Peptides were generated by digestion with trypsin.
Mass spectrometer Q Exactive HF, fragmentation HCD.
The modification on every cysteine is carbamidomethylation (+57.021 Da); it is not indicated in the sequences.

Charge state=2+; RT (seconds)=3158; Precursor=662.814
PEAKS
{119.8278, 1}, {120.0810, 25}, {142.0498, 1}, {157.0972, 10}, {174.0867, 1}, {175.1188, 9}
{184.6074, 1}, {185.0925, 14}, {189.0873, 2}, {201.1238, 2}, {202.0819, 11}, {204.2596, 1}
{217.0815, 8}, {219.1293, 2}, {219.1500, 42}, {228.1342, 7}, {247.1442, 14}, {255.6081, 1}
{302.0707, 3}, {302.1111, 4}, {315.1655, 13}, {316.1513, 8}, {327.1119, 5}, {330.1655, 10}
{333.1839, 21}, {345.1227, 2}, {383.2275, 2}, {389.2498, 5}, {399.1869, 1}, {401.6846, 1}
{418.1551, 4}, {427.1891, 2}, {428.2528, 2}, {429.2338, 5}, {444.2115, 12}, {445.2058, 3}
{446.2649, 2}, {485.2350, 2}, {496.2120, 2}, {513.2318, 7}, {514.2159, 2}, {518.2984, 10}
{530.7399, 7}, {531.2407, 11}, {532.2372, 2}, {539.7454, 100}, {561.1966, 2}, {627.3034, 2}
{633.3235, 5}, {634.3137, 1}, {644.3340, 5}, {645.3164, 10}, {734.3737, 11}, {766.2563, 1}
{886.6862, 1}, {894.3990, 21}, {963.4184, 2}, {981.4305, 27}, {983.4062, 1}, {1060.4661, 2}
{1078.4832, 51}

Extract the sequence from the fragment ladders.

Taking the precursor at m/z 662.814 with its charge of 2+, we get a neutral mass of 1323.613 Da.

The y ladder begins at 19.018 (water plus a proton) and is read from the C-terminus:
y1 175.1188: +156.1010 = R
y3 389.2498: +214.1310 = a gap, perhaps L/I + T
y4 518.2984: +129.0486 = E
y5 633.3235: +115.0251 = D
y6 734.3737: +101.0502 = T
y7 894.3990: +160.0253 = C(+57.02)
y8 981.4305: +87.0315 = S
y9 1078.4832: +97.0527 = P
The whole peptide (MH+) lies 246.14 above the last y ion, matching a gap, perhaps F + V

Reading, N- to C-terminus: <246.14>PSCTDE<214.1310>R (unresolved stretches are given as masses).

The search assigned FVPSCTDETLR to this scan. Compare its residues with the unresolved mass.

246.14 Da is FV, whose residues add up to 246.137.
214.1310 Da is TL, whose residues add up to 214.132.
Peptide mass: 1323.613 Da (calculated).

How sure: confident
Interpreted peaks: 175.1188 y(1), 389.2498 y(3), 518.2984 y(4), 633.3235 y(5), 734.3737 y(6), 894.3990 y(7), 981.4305 y(8), 1078.4832 y(9), 539.7454 y(9)++, 247.1442 b(2), 963.4184 y(8)-H2O, 1060.4661 y(9)-H2O, 530.7399 y(9)-H2O++, 219.1500 a(2), 157.0972 internal PS-CO, 185.0925 internal PS, 189.0873 internal TD-CO, 217.0815 internal TD, 327.1119 internal PSC-H2O, 345.1227 internal PSC, 561.1966 internal PSCTD, 120.0810 imm F